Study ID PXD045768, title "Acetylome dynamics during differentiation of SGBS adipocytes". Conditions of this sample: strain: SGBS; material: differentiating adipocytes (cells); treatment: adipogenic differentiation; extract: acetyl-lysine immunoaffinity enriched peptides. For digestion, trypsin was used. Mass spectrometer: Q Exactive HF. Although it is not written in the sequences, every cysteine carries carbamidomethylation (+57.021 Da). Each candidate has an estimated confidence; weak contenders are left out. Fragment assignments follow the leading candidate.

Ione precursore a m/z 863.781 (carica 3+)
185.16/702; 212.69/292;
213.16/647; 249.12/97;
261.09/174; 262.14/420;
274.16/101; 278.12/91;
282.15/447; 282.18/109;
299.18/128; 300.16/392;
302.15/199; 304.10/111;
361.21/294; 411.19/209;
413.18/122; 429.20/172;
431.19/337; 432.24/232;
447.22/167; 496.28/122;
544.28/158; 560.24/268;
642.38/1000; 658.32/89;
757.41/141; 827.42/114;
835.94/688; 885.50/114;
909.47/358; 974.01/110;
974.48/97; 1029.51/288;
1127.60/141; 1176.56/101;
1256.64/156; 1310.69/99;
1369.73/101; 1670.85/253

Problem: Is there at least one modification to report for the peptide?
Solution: Yes, specifically acetylation on K5.

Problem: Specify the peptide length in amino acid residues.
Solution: The peptide is 22 residues long.

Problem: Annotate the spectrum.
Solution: 185.16 is a2, 213.16 is b2, 261.09 is int(ME), 262.14 is y2, 282.15 is int(EK(+42.01)-H2O), 300.16 is int(EK(+42.01)), 302.15 is int(FPG), 361.21 is y3, 411.19 is int(EK(+42.01)E-H2O), 413.18 is int(MEK(+42.01)-H2O), 429.20 is int(EK(+42.01)E), 431.19 is int(MEK(+42.01)), 432.24 is y4, 447.22 is int(K(+42.01)EF), 496.28 is int(PLAVD), 544.28 is int(LMEK(+42.01)), 560.24 is int(MEK(+42.01)E), 642.38 is y6, 658.32 is int(PGFLEN), 757.41 is y7, 827.42 is y15-NH3²⁺, 835.94 is y15²⁺, 885.50 is y8, 909.47 is y16²⁺, 974.01 is y17²⁺, 974.48 is b16²⁺, 1127.60 is y10, 1256.64 is y11, 1369.73 is y12, 1670.85 is y15

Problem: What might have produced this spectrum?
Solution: VLMEK(+42.01)EFPGFLENQKDPLAVDK, confident

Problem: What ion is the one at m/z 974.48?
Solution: The ion observed at m/z 974.48 is b16²⁺. It represents the first 16 residues (VLMEKEFPGFLENQKD), charge 2+.

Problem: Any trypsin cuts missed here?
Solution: The missed-cleavage count is 1, with no cut after K15.

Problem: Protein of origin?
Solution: Protein S100-A10 (S100A10, P60903), residues 33 to 54.